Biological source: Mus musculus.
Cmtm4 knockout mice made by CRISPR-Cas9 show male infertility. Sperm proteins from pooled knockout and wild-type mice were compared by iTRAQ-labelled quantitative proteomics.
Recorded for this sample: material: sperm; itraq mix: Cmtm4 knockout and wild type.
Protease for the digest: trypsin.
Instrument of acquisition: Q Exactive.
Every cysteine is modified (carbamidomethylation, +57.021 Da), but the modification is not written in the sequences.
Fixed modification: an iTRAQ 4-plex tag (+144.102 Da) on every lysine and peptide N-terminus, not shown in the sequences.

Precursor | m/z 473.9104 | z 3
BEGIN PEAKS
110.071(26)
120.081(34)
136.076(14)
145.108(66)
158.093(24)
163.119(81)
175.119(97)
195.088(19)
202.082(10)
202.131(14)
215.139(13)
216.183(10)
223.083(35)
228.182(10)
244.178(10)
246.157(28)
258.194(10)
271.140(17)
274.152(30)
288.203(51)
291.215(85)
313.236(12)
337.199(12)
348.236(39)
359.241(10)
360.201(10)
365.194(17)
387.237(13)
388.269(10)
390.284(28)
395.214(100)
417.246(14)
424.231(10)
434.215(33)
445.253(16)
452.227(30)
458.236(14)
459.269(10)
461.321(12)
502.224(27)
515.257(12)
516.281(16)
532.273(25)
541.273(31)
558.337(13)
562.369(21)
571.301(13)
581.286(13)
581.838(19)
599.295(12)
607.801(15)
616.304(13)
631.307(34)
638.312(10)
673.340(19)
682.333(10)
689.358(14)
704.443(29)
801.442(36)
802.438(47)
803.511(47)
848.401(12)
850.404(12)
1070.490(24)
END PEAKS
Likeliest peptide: ELEDTRDEIR
Est. probability: 99%
Modifications: only the fixed ones | Chemical formula: C55[13C]3H98N17[15N]O23 | Calculated mass: 1418.7123 Da | Precursor mass error: -2.1 ppm | Backbone bonds with an ion: 8 of 9 | Protein: Cilia- and flagella-associated protein 263 (Cfap263, Q8C5T8) | Position in protein: 107-116 | Measured neutral mass: 1418.709 Da
Ion assignments: [(175.119, "y1"), (288.203, "y2"), (417.246, "y3"), (532.273, "y4"), (395.214, "y6^2"), (274.152, "b1"), (387.237, "b2"), (516.281, "b3"), (631.307, "b4"), (158.093, "y1-NH3"), (246.157, "a1"), (359.241, "a2"), (502.224, "int(EDTR)"), (145.108, "tag ion")]